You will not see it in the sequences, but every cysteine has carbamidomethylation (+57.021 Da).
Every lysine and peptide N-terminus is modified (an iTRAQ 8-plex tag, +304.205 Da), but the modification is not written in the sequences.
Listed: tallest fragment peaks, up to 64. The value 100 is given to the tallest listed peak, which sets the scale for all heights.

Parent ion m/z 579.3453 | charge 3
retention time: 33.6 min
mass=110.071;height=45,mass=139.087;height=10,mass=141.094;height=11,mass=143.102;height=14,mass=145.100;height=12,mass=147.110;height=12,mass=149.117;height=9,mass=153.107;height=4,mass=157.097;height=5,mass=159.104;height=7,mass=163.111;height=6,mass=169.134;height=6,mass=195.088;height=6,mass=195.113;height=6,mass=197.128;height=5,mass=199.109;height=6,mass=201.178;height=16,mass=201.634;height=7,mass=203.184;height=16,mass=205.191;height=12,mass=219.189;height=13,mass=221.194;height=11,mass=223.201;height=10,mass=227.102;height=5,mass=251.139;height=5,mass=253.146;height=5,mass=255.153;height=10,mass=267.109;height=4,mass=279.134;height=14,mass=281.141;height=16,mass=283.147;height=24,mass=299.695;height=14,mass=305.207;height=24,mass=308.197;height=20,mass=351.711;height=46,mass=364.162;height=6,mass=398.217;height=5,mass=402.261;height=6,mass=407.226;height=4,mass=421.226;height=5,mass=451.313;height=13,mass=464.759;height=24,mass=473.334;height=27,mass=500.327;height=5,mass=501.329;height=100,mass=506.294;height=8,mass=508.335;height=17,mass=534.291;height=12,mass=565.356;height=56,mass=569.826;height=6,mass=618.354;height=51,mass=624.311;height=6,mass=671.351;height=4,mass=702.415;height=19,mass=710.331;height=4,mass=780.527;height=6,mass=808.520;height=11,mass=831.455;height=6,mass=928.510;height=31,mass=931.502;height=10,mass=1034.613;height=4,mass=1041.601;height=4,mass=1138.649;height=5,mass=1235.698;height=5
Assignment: PVPPLPEHGGK, near certain
Formula: C66[13C]14H130N20[15N]2O20; Calculated mass: 1735.0242 Da; Precursor mass error: -5.8 ppm; Explained intensity: 63%; Cleavages seen: 10 of 10; Measured neutral mass: 1735.014 Da; Termini: one end was not made by the enzyme; Residues whose order the peaks leave open: none
Fragment assignments: 501.329 = b(2)+, 565.356 = y(3)+, 618.354 = y(9)++, 351.711 = y(4)++, 110.071 = immonium H, 928.510 = y(6)+, 473.334 = a(2)+, 464.759 = y(6)++, 308.197 = int. PPL, 702.415 = y(4)+, 508.335 = y(2)+, 451.313 = y(1)+, 534.291 = int. PPLPE, 808.520 = b(5)+, 195.088 = int. HG, 169.134 = int. VP-CO, 402.261 = b(1)+, 195.113 = int. PP, 569.826 = y(8)++, 780.527 = a(5)+, 831.455 = y(5)+, 364.162 = int. PEH, 1138.649 = y(8)+, 227.102 = int. PE, 197.128 = int. VP, 1235.698 = y(9)+, 671.351 = int. PPLPEH, 267.109 = int. EH, 1034.613 = b(7)+, 1041.601 = y(7)+, 407.226 = y(5)-H2O++

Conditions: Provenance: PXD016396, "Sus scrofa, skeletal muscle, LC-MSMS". organism=Sus scrofa domesticus. Sample conditions: run type: fraction series; strain: Duroc x Landrace x Large White crossbred; material: longissimus dorsi skeletal muscle; multiplexed diets: control (1.31% lysine), lysine deficiency (0.83% lysine), lysine rescue, pooled reference; fraction: 14. Protease used: trypsin. Setup: Orbitrap Fusion, HCD.